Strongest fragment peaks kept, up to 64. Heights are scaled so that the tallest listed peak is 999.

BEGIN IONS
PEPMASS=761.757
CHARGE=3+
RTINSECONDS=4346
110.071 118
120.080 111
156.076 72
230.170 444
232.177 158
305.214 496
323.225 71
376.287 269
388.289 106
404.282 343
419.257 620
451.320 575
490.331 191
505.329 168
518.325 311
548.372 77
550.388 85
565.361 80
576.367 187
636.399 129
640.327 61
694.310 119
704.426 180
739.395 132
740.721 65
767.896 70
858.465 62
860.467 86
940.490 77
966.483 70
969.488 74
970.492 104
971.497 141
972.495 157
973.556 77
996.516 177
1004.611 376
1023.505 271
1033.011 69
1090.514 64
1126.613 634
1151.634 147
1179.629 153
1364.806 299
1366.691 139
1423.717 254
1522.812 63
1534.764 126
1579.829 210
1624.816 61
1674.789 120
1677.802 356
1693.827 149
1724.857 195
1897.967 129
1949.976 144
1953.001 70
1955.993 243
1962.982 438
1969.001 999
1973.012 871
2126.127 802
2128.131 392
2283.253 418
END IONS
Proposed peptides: {"(tmtpro)-VTAQGPGLEPSGNIANK(tmtpro) and a sodium ion in place of a proton (+21.982 Da), position not fixed by the fragments": 0.90}
Source protein: Filamin-A (Flna, Q8BTM8)
Residues: 384-400
Protein's organism: Mus musculus
Precursor neutral mass: 2282.249 Da
Fragment assignments:
- 305.214: whole tag
- 376.287: a1
- 404.282: b1
- 451.320: y1
- 505.329: b2
- 548.372: a3
- 565.361: y2
- 576.367: b3
- 636.399: y3
- 704.426: b4
- 940.490: y16²⁺
- 1151.634: a9
- 1179.629: b9
- 1522.812: y12
- 1534.764: b13
- 1579.829: y13
- 2283.253: p

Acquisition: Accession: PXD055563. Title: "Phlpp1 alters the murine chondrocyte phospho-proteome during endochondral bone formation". The sample is from Mus musculus. The sample: material: chondrocytes; extract: total protein (unenriched); fraction: 06. The peptides result from digestion with trypsin. The instrument was Orbitrap Fusion Lumos.